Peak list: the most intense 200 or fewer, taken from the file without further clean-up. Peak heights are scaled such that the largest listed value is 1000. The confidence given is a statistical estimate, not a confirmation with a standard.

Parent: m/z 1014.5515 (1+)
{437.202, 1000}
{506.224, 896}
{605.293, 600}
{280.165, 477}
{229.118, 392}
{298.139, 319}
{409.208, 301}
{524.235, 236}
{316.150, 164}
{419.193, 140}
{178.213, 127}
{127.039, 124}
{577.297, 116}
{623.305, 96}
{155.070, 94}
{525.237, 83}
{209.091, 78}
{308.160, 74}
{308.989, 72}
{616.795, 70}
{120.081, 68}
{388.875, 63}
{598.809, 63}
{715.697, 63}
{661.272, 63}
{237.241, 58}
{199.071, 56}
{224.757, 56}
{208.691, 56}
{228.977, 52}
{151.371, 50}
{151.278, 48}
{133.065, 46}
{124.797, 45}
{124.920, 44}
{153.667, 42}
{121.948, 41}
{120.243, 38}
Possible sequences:
1. (-17.03)-QPVESVLLF (confidence 99%)
Modifications: cyclisation to pyroglutamate on the N-terminus; Theoretical neutral mass: 1013.5433 Da; Precursor mass error: +0.9 ppm; Intensity explained: 77%; Backbone bonds with an ion: 5 of 8; Observed mass: 1013.544 Da; Order taken from the database: Q1-P2, L7-F9
Peak annotations:
209.09	b(2)
308.16	b(3)
437.20	b(4)
524.24	b(5)
623.31	b(6)
419.19	b(4)-18
506.22	b(5)-18
605.29	b(6)-18
280.17	a(3)
409.21	a(4)
229.12	int VE
298.14	int VES-18
316.15	int VES
120.08	immonium F
525.24	b(5) M+1

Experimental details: The sample was sourced from Homo sapiens. Sample details: extract: HLA-I bound peptides (immunoprecipitation). Undigested sample; no protease applied. These are HCD spectra acquired on Orbitrap Fusion Lumos.